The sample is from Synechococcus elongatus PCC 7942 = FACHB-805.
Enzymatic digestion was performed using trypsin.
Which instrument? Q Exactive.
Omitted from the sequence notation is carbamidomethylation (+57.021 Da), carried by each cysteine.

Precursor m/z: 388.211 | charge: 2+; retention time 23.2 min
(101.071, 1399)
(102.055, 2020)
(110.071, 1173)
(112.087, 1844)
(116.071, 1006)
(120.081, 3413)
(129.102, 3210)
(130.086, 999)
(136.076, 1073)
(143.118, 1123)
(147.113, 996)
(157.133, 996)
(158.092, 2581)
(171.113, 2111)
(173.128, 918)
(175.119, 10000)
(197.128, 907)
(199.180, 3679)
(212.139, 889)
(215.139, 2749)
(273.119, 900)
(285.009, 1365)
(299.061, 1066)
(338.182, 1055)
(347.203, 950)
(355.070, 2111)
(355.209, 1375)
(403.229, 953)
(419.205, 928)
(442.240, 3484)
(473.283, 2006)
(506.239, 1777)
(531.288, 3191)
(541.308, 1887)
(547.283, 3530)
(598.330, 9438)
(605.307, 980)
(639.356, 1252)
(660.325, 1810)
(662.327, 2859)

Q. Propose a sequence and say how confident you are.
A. IGVSPM[+15.9949]R
How sure: 98%

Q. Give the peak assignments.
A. 112.087 [imm(R-17)], 143.118 [a(2)], 158.092 [y(1)-17], 171.113 [b(2)], 175.119 [y(1)], 355.209 [y(3)-64], 419.205 [y(3)], 442.240 [y(4)-64], 506.239 [y(4)], 541.308 [y(5)-64], 598.330 [y(6)-64], 605.307 [y(5)], 662.327 [y(6)]

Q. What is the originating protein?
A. Protein GrpE (grpE, Q59984), residues 139 to 145 (other genes whose proteins hold it: 1).

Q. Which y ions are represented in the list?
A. y1, y3, y4, y5 and y6.

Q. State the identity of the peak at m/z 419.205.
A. m/z 419.205 represents y(3), namely the last 3 residues (PMR), charge 1+.